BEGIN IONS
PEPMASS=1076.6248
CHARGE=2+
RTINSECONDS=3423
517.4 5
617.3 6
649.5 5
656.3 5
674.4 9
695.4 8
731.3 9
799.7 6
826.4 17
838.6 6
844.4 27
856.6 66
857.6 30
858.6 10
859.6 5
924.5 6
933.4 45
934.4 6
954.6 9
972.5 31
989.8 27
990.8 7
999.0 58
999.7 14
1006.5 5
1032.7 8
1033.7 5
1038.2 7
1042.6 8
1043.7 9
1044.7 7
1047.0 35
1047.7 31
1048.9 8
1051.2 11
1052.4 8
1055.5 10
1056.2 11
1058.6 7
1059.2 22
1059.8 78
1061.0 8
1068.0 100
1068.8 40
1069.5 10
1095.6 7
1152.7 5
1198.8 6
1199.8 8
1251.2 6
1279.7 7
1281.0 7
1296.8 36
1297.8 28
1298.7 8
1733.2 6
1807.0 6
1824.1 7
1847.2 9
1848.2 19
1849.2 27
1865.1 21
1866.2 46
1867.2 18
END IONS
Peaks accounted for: 856.6 [y7], 1849.2 [y16], 999.0 [y17++], 1296.8 [b11], 1865.1 [b16], 933.4 [b16++], 838.6 [y7-H2O], 954.6 [y8-NH3], 1279.7 [b11-NH3], 1733.2 [b15-NH3], 1847.2 [b16-H2O], 989.8 [b17++ or y17-H2O++], 1068.0 [p-H2O++], 857.6 [y7 iso1], 1297.8 [b11 iso1]
First choice: RFAQLLAQRPDLQIVDIR
Probability correct: 90%
Modified residues: none; Precursor mass error: +3.4 ppm; Intensity explained: 42%; From protein: Porphobilinogen deaminase (hemC, U1FB91); Position in protein: 127-144; Protein's organism: Cutibacterium granulosum; Measured neutral mass: 2151.235 Da; Residues whose order the peaks leave open: A3-D11, L12-D16, I17-R18

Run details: The sample material stems from Cutibacterium granulosum DSM 20700. The digestion used trypsin. Instrument = Orbitrap Fusion Lumos; fragmentation = CID. The fragment scans are low resolution (about ±0.5 m/z).